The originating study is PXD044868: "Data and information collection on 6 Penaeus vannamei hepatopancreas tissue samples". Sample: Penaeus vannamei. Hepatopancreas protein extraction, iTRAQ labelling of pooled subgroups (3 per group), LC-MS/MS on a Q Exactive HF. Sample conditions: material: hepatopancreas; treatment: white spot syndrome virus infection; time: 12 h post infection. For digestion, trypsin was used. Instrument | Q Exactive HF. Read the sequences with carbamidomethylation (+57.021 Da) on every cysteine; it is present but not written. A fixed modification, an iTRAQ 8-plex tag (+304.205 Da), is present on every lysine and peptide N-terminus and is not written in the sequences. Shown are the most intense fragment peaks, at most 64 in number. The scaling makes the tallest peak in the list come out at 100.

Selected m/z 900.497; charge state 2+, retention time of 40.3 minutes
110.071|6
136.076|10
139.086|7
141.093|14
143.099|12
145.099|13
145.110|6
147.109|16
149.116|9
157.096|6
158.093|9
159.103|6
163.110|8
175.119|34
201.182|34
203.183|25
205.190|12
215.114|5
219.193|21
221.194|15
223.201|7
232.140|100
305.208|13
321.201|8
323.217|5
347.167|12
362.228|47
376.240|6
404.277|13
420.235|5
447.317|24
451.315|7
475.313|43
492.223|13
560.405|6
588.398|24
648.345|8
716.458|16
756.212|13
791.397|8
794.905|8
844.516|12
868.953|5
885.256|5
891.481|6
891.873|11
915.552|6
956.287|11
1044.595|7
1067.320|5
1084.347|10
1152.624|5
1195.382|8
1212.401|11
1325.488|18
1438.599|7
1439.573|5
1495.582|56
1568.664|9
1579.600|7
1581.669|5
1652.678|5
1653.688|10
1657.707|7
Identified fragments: [(175.119, "y1+"), (492.223, "y4+"), (1152.624, "y7+"), (404.277, "b1+"), (648.345, "b3+"), (158.093, "y1-NH3+"), (891.481, "precursor-H2O++"), (305.208, "tag ion")]
Suggested sequence: VEDIKDAMDR
Certainty: probable
Also possible: none close
Share of listed intensity explained: 11%
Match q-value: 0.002
Source protein: Transmembrane emp24 domain-containing protein 1 (C7M84_024932, A0A3R7PT67)
Location: 123-132
Organism: Penaeus vannamei
Neutral mass: 1798.979 Da
Order not fixed by the main ion series: E2-D3, I4-D6, A7-D9